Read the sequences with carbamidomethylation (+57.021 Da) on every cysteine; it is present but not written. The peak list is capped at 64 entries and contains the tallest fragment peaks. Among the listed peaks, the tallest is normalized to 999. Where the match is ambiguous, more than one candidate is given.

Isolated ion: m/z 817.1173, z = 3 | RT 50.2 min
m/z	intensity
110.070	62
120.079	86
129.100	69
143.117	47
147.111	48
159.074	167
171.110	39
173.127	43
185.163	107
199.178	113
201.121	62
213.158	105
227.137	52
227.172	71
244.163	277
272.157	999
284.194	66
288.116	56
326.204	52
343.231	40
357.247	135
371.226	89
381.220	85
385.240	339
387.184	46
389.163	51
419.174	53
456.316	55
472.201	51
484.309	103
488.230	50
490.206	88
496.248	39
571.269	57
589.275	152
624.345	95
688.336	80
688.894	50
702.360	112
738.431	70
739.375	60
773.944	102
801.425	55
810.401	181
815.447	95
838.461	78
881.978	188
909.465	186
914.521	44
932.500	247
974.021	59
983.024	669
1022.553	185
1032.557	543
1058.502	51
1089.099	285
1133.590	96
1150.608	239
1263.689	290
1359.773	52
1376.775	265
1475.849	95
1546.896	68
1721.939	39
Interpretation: TGIIVTTSEAVLLQLVADKDHPK picked at isotope +1, probable
Elemental formula: C109H186N28O35
Calculated monoisotopic mass: 2447.3635 Da
Intensity explained: 85%
Backbone bonds with an ion: 20 of 22
Source protein: Isochorismatase domain-containing protein 1 (ISOC1, Q96CN7)
Protein positions: 255-277
Stretches of unproven order: T1-G2, A17-D18
Assignments: [(110.070, "imm H"), (129.100, "y1-H2O"), (143.117, "internal-GI-CO"), (147.111, "y1"), (159.074, "b2"), (171.110, "internal-GI"), (173.127, "internal-VT-CO"), (185.163, "internal-IV-CO"), (199.178, "internal-II-CO"), (201.121, "internal-VT"), (213.158, "internal-IV"), (227.137, "y2-NH3"), (227.172, "internal-II"), (244.163, "y2"), (272.157, "b3"), (284.194, "internal-GII"), (288.116, "internal-SEA"), (357.247, "a4"), (381.220, "y3"), (385.240, "b4"), (387.184, "internal-SEAV"), (389.163, "internal-TSEA"), (419.174, "internal-TTSE"), (456.316, "a5"), (484.309, "b5"), (496.248, "y4"), (624.345, "y5"), (688.894, "y12²⁺"), (738.431, "y13²⁺"), (773.944, "y14²⁺"), (810.401, "y7"), (838.461, "y15²⁺"), (881.978, "y16²⁺"), (909.465, "y8"), (932.500, "y17²⁺"), (974.021, "y18-H2O²⁺"), (983.024, "y18²⁺"), (1022.553, "y9"), (1032.557, "y19²⁺"), (1089.099, "y20²⁺"), (1133.590, "y10-NH3"), (1150.608, "y10"), (1263.689, "y11"), (1376.775, "y12"), (1475.849, "y13")]

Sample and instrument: Sample from Homo sapiens. The protease used was trypsin. The fragmentation method was HCD.